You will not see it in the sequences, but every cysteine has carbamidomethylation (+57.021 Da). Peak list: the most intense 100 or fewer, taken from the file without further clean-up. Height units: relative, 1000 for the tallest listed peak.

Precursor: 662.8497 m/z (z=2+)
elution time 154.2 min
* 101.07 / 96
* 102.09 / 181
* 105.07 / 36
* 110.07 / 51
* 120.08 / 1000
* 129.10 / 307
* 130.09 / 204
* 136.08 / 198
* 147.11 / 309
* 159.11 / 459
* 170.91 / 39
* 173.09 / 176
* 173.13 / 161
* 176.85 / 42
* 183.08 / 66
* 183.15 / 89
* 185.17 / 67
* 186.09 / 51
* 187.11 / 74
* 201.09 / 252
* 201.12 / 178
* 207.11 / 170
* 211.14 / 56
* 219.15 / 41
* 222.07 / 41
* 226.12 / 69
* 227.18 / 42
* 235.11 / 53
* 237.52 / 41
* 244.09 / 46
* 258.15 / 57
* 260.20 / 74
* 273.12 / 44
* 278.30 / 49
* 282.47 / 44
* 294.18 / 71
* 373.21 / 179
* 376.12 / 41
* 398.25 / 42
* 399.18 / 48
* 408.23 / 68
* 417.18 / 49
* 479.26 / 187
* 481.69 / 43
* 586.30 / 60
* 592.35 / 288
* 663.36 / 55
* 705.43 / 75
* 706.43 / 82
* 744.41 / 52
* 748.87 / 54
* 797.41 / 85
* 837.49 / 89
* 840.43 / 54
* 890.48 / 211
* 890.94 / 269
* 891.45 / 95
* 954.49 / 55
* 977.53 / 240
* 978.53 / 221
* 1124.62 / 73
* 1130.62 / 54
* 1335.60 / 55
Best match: EAFSGQILANFK
How sure: 0.99
Mass error: +1.9 ppm | Protein match: Trifunctional enzyme subunit beta, mitochondrial (HADHB, P55084) | Protein's organism: Homo sapiens
Peak identities: 101.07 is immonium Q | 120.08 is immonium F | 129.10 is y1-H2O | 130.09 is y1-NH3 | 147.11 is y1 | 173.09 is a2 | 183.08 is b2-H2O | 186.09 is internal-GQ | 201.09 is b2 | 207.11 is internal-FS-CO | 227.18 is internal-IL | 235.11 is internal-FS | 273.12 is internal-SGQ | 294.18 is y2 | 408.23 is y3 | 417.18 is b4-H2O | 479.26 is y4 | 592.35 is y5 | 705.43 is y6 | 977.53 is y9 | 978.53 is y9 M+1 | 1124.62 is y10

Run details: The sample derives from Homo sapiens. Experimental condition: method: Q Exactive, LC-MS/MS. Precursor fragmentation: HCD.